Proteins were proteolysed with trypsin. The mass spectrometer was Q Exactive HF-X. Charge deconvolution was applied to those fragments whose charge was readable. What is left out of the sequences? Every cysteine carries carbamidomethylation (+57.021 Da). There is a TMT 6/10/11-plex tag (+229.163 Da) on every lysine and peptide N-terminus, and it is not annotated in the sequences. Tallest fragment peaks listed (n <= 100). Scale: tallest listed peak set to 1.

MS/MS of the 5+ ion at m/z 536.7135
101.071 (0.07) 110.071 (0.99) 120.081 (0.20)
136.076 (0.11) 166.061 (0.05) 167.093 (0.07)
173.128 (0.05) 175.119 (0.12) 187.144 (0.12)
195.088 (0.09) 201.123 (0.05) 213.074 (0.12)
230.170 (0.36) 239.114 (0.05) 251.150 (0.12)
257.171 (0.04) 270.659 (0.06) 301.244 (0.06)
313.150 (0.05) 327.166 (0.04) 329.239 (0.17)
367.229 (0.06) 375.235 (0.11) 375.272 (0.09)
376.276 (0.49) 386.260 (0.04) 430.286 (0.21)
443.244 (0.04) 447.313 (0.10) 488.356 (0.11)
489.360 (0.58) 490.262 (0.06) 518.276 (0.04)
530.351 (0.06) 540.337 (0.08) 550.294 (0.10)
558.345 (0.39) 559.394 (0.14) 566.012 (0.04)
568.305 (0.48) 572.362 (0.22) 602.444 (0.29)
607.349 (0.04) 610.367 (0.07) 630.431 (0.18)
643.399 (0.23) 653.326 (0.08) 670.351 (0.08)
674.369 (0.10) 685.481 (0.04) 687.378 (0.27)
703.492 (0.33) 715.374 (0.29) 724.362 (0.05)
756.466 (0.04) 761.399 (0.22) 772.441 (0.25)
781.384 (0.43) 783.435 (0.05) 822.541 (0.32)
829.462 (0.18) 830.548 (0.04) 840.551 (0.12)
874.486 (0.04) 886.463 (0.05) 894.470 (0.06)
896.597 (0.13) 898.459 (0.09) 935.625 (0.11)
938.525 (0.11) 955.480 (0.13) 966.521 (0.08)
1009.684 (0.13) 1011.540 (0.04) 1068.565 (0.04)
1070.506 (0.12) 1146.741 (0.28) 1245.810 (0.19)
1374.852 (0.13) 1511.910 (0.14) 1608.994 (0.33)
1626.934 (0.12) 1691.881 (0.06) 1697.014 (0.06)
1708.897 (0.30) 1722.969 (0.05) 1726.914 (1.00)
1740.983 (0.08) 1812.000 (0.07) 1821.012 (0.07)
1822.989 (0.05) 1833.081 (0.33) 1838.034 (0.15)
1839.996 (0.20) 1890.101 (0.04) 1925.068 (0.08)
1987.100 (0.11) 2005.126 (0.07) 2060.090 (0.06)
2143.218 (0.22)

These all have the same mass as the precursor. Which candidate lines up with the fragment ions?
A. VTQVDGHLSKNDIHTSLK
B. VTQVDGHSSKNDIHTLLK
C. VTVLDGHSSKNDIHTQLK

Final answer: B, VTQVDGHSSKNDIHTLLK. A count of matched b and y ions gives 8 for A, 13 for B and 4 for C.

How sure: very high
Fragment assignments: 1726.914: b12+ | 110.071: H immonium | 489.360: y2+ | 376.276: y1+ | 558.345: b3+ | 230.170: intact tag | 1608.994: y10-H2O+ | 703.492: y4+ | 1833.081: y12-H2O+ | 822.541: y5-H2O+ | 1708.897: b12-H2O+ | 602.444: y3+ | 772.441: b5+ | 430.286: b2+ | 1839.996: b13+ | 829.462: b6+ | 329.239: b1+ | 840.551: y5+ | 251.150: int. IH | 935.625: y6-H2O+ | 938.525: a7+ | 674.369: int. SKND | 195.088: int. GH | 540.337: b3-H2O+ | 966.521: b7+ | 2005.126: y14-H2O+ | 1812.000: a13+ | 167.093: int. GH-CO | 101.071: Q immonium | 530.351: a3+ | 1697.014: y11-NH3+ | 2060.090: b15-H2O+ | 301.244: a1+ | 239.114: int. HT | 1890.101: y13-H2O+ | 685.481: y4-H2O+ | 518.276: b8-H2O++